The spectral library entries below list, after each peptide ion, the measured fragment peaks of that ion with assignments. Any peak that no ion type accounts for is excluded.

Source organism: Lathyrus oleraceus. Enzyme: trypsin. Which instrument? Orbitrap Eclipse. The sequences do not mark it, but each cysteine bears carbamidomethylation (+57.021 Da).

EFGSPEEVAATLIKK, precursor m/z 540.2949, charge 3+
BEGIN PEAKS
102.055 2.37 <a1>
117.066 9.80 <internal-GS-CO>
120.081 16.86 <Imm-F>
129.102 11.29 <y1-H2O>
130.086 2.72 <y1-NH3>
145.061 5.40 <internal-GS>
147.113 4.96 <y1>
199.108 11.04 <internal-PE-CO>
205.096 1.28 <internal-FG>
227.103 16.43 <internal-PE>
242.187 3.08 <internal-IK>
244.130 1.18 <internal-AAT>
249.123 15.86 <a2>
257.197 1.95 <y2-H2O>
259.108 20.67 <b2-H2O>
275.208 10.89 <y2>
277.118 1.50 <b2>
301.716 1.64 <y5²⁺>
314.135 1.48 <internal-SPE>
316.130 1.81 <b3-H2O>
337.233 1.41 <y6²⁺>
356.146 19.37 <internal-PEE>
357.213 2.55 <internal-AATL>
372.754 2.42 <y7²⁺>
388.292 5.26 <y3>
403.161 6.74 <b4-H2O>
422.288 1.25 <y8²⁺>
443.177 1.29 <internal-SPEE>
455.214 8.29 <internal-PEEV>
477.804 1.72 <y9-H2O²⁺>
486.806 1.13 <y9²⁺>
501.377 4.34 <y4>
526.250 3.54 <internal-PEEVA>
542.324 1.87 <y10-H2O²⁺>
551.332 2.60 <y10²⁺>
590.851 4.90 <y11-H2O²⁺>
597.289 2.26 <internal-PEEVAA>
599.856 100.00 <y11²⁺>
602.424 9.34 <y5>
629.258 1.63 <b6-H2O>
634.370 1.23 <y12-H2O²⁺>
643.373 6.78 <y12²⁺>
647.268 1.62 <b6>
655.451 1.15 <y6-H2O>
662.879 4.18 <y13-H2O²⁺>
671.882 11.62 <y13²⁺>
673.461 15.86 <y6>
726.483 1.68 <y7-H2O>
744.497 32.42 <y7>
758.299 2.25 <b7-H2O>
776.309 2.73 <b7>
843.564 16.88 <y8>
954.598 2.29 <y9-H2O>
972.606 26.00 <y9>
1101.647 12.50 <y10>
1198.703 2.62 <y11>
END PEAKS
Reliability: secure, 99%

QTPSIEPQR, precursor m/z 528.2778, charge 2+
BEGIN PEAKS
84.044 8.56 <Imm-E-H2O>
86.096 10.17 <Imm-L/I>
101.071 1.97 <a1>
157.096 7.90 <internal-PS-CO>
167.081 4.23 <internal-PS-H2O>
173.128 1.68 <internal-SI-CO>
175.118 13.65 <y1>
185.092 26.81 <internal-PS>
201.123 3.05 <internal-SI>
202.118 9.95 <a2>
212.102 18.13 <b2-H2O>
213.086 6.35 <b2-NH3>
226.117 1.78 <internal-PQ>
230.113 9.33 <b2>
280.165 1.90 <internal-PSI-H2O>
298.177 2.14 <internal-PSI>
330.167 2.33 <internal-SIE>
383.205 6.12 <y3-NH3>
396.190 1.98 <b4-H2O>
397.173 1.88 <b4-NH3>
400.230 33.28 <y3>
404.719 2.28 <y7-H2O²⁺>
413.725 41.33 <y7²⁺>
427.218 5.48 <internal-PSIE>
464.248 4.10 <y8²⁺>
511.261 2.42 <y4-H2O>
519.271 15.38 <p-H2O²⁺>
642.354 16.42 <y5>
729.388 26.10 <y6>
826.441 100.00 <y7>
927.484 3.33 <y8>
END PEAKS
Reliability: secure, 99%

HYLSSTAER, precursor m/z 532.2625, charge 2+
BEGIN PEAKS
110.071 82.18 <Imm-H>
136.076 3.93 <Imm-Y>
158.092 1.34 <y1-NH3>
175.119 11.47 <y1>
273.135 51.81 <a2>
287.136 1.40 <y2-NH3>
301.130 52.73 <b2>
358.173 1.51 <y3-NH3>
375.199 1.23 <y3>
396.204 17.13 <b3-H2O>
414.214 4.35 <b3>
476.247 1.80 <y4>
483.236 1.13 <b4-H2O>
501.246 1.38 <b4>
523.258 10.14 <p-H2O²⁺>
563.279 6.17 <y5>
632.302 1.24 <y6-H2O>
650.310 33.89 <y6>
745.384 3.92 <y7-H2O>
746.368 1.41 <y7-NH3>
760.364 1.16 <b7>
763.394 100.00 <y7>
889.404 1.31 <b8>
908.448 2.12 <y8-H2O>
926.456 62.45 <y8>
END PEAKS
Reliability: secure, 99%

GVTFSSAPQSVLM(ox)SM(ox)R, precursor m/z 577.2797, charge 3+
BEGIN PEAKS
101.071 5.93 <Imm-Q>
120.081 61.87 <Imm-F>
129.102 100.00 <a2>
157.097 15.89 <b2>
173.129 8.64 <internal-VT-CO>
175.119 22.27 <y1>
198.125 7.08 <internal-PQ-CO>
201.124 9.01 <internal-VT>
221.129 45.80 <internal-TF-CO>
226.119 43.85 <internal-PQ>
235.109 5.75 <internal-FS>
240.135 22.41 <b3-H2O>
249.124 12.67 <internal-TF>
258.146 25.44 <b3>
295.141 18.40 <internal-PQS-H2O>
313.152 17.24 <internal-PQS>
335.157 9.70 <y5²⁺>
345.189 10.71 <y3-CH4SO>
387.202 5.83 <b4-H2O>
409.187 21.25 <y3>
412.217 5.97 <internal-PQSV>
474.233 5.76 <b5-H2O>
492.227 34.35 <y4-CH4SO>
508.765 24.71 <y9-CH4SO²⁺>
531.760 13.01 <y9-H2O²⁺>
532.256 15.78 <y9-H2O²⁺ iso1>
540.764 67.48 <y9²⁺>
556.224 40.31 <y4>
561.271 5.51 <b6-H2O>
605.308 69.09 <y5-CH4SO>
632.305 24.83 <b7-H2O>
669.306 77.83 <y5>
704.372 17.97 <y6-CH4SO>
768.376 20.07 <y6>
791.408 42.87 <y7-CH4SO>
855.409 50.78 <y7>
919.466 11.54 <y8-CH4SO>
944.445 6.98 <b10-H2O>
983.466 11.43 <y8>
1016.518 31.93 <y9-CH4SO>
1080.516 38.28 <y9>
END PEAKS
Reliability: secure, 99%

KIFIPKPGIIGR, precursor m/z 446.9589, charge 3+
BEGIN PEAKS
101.107 1.08 <a1>
120.081 18.32 <Imm-F>
127.086 1.75 <internal-PG-CO>
155.081 5.93 <internal-PG>
158.092 2.12 <y1-NH3>
175.119 8.94 <y1>
183.149 1.19 <internal-IP-CO>
211.145 1.43 <internal-IP>
214.191 3.81 <a2>
215.114 1.26 <y2-NH3>
224.176 3.45 <b2-H2O>
225.160 3.77 <b2-NH3>
226.155 36.23 <internal-PK>
232.140 3.87 <y2>
233.165 28.05 <internal-IF-CO>
242.187 2.52 <b2>
261.160 13.05 <internal-IF>
268.165 5.65 <internal-PGI>
306.695 22.36 <y6²⁺>
328.197 1.86 <y3-NH3>
339.238 2.21 <internal-IPK>
345.224 8.78 <y3>
361.259 1.05 <a3>
370.742 3.34 <y7²⁺>
372.229 4.63 <b3-NH3>
381.251 2.42 <internal-PGII>
389.254 2.64 <b3>
419.269 11.97 <y8²⁺>
458.309 7.01 <y4>
474.344 6.30 <a4>
475.812 2.82 <y9²⁺>
485.313 2.65 <b4-NH3>
486.309 1.35 <internal-FIPK>
502.338 5.78 <b4>
515.330 26.61 <y5>
549.347 2.57 <y10²⁺>
595.359 2.44 <y6-NH3>
605.890 1.24 <y11²⁺>
606.388 1.75 <y11²⁺ iso1>
612.383 100.00 <y6>
740.476 4.32 <y7>
820.504 1.24 <y8-NH3>
837.529 42.94 <y8>
END PEAKS
Reliability: secure, 99%